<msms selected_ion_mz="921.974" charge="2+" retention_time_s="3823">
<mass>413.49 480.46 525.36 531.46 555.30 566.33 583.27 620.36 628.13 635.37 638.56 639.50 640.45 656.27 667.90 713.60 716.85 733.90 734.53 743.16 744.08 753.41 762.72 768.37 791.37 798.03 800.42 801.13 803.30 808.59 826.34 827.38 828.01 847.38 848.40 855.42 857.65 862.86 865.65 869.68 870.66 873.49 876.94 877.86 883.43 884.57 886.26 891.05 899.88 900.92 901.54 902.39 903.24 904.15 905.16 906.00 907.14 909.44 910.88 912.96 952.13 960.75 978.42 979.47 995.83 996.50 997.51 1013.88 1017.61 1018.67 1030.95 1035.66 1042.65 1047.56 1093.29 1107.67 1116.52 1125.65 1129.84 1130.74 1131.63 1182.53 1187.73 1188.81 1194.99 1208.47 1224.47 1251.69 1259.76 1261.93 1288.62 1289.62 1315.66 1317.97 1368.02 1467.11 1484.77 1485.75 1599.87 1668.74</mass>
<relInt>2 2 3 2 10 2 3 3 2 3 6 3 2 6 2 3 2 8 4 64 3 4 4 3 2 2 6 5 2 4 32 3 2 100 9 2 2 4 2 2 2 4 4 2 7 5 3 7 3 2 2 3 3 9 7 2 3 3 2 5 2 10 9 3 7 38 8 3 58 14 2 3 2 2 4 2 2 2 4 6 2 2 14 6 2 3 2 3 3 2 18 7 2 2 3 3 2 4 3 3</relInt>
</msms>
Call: GWDPVTGLGLPDFEALR, probability 0.99
Mods: none | Formula: C85H127N21O25 | Monoisotopic mass: 1841.9312 Da | Matched intensity: 66% | Order taken from the database: G1-W2, P4-V5, P11-D12, F13-L16
Peaks accounted for: [(847.38, "y7"), (743.16, "y14²⁺"), (1017.61, "y9"), (996.50, "b10"), (826.34, "b8"), (1288.62, "y12"), (1187.73, "y11"), (1018.67, "y9 isotope"), (960.75, "y8"), (555.30, "b5"), (978.42, "b10-H2O"), (848.40, "y7 isotope"), (997.51, "b10 isotope"), (883.43, "b9"), (1289.62, "y12 isotope"), (656.27, "b6"), (1130.74, "y10"), (1188.81, "y11 isotope"), (884.57, "b9 isotope"), (827.38, "b8 isotope"), (979.47, "b10-H2O isotope"), (635.37, "y5"), (1599.87, "y15"), (1208.47, "b12"), (1668.74, "b16"), (1131.63, "y10 isotope")]

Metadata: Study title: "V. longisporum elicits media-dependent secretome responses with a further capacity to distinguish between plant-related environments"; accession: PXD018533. This sample is of Verticillium longisporum origin. The sample: strain: Vl43; material: culture supernatant (exoproteome); medium: simulated xylem medium; time: 4 days in test medium after 4 days pre-culture. The proteins were cleaved with trypsin. Peptides were fragmented with CID and the spectra were recorded on LTQ Orbitrap Velos. The fragment scans are low resolution (about ±0.5 m/z).